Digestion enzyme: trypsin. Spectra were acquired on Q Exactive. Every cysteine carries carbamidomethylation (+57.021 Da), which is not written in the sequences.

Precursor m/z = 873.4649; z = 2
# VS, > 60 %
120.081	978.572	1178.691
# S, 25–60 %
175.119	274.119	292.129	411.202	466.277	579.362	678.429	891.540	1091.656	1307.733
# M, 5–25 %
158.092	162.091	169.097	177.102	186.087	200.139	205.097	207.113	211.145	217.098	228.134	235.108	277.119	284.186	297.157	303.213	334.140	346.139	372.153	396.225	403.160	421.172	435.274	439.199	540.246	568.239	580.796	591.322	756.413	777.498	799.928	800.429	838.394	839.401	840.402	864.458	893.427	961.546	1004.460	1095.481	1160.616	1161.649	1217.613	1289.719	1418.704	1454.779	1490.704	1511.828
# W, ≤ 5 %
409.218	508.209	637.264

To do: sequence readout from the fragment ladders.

Taking the precursor at m/z 873.4649 with its charge of 2+, we get a neutral mass of 1744.915 Da.

y-ion series, C-terminus onward, starting at 19.018 (water plus a proton):
y1 175.119: +156.101 = R
y2 303.213: +128.094 = K
y3 466.277: +163.064 = Y
y4 579.362: +113.085 = L/I
y5 678.429: +99.067 = V
y6 777.498: +99.069 = V
y7 891.540: +114.042 = N
y8 978.572: +87.032 = S
y9 1091.656: +113.084 = L/I
y10 1178.691: +87.035 = S
y11 1307.733: +129.042 = E
y13 1511.828: +204.095 = perhaps F + G (order unknown)
From the last y ion to the whole peptide (MH+): 234.09 = perhaps A + Y, or F + S, or H + P (order unknown)

Start at 1.007 (a proton) and follow the b series from the N-terminus:
b2 235.108: +234.101 = perhaps A + Y, or F + S, or H + P (order unknown)
b3 292.129: +57.021 = G
b4 439.199: +147.070 = F
b5 568.239: +129.040 = E

From these steps alone: {234.101}GFESLSNVVLYKR. Leu and Ile weigh the same, so both are written L.

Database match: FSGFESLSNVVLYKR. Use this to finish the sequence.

FS accounts for the 234.101 gap (calc. 234.100).
Peptide mass: 1744.915 Da (calculated).

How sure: near certain
Peak assignments: 120.081 -> F immonium | 158.092 -> y1-NH3 | 175.119 -> y1 | 177.102 -> internal GF-CO | 205.097 -> internal GF | 207.113 -> a2 | 217.098 -> b2-H2O | 235.108 -> b2 | 274.119 -> b3-H2O | 277.119 -> internal FE | 292.129 -> b3 | 303.213 -> y2 | 334.140 -> internal GFE | 411.202 -> a4 | 421.172 -> internal SGFE | 439.199 -> b4 | 466.277 -> y3 | 540.246 -> a5 | 568.239 -> b5 | 579.362 -> y4 | 637.264 -> b6-H2O | 678.429 -> y5 | 756.413 -> y13^2 | 777.498 -> y6 | 799.928 -> y14^2 | 800.429 -> y14^2 isotope | 864.458 -> p-H2O^2 | 891.540 -> y7 | 961.546 -> y8-NH3 | 978.572 -> y8 | 1091.656 -> y9 | 1178.691 -> y10 | 1289.719 -> y11-H2O | 1307.733 -> y11 | 1511.828 -> y13